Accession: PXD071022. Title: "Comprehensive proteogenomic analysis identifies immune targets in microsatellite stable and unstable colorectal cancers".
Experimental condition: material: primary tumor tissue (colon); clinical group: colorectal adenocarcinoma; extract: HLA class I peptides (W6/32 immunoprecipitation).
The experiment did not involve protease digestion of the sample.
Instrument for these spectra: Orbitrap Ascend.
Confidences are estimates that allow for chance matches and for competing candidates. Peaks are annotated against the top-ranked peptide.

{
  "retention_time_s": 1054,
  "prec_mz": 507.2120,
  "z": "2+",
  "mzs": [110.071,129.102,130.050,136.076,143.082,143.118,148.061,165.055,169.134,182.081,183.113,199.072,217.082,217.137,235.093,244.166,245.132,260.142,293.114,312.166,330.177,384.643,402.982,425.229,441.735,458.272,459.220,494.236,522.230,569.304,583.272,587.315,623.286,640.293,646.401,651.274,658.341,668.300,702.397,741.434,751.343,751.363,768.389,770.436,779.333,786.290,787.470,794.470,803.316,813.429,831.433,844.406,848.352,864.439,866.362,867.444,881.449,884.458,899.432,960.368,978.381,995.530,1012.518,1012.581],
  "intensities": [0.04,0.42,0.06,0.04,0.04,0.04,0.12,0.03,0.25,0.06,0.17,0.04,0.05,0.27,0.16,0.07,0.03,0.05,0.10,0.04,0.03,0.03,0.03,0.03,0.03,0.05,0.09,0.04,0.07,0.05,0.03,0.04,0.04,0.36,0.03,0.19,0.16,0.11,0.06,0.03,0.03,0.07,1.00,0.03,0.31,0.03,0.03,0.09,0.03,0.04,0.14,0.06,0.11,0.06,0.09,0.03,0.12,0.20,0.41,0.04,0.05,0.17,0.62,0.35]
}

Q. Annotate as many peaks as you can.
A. b7 = 779.333; b6 = 651.274; a2 = 183.113; y2 = 235.093; y1 = 148.061; b8-H2O = 848.352; b8 = 866.362; b5 = 522.230; y1-H2O = 130.050; y2-H2O = 217.082; imm H = 110.071; a5 = 494.236; a7 = 751.343; y7 = 803.316; y7-NH3 = 786.290

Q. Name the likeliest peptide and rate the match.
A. (pyro)-QVSSHEQSE - 99%
Probable co-eluting peptide: LMKGGSKEY [z=2] - y1 = 182.081; b2 = 245.132; y5 = 583.272; y6 = 640.293; b7 = 702.397; y7 = 768.389; y8 = 899.432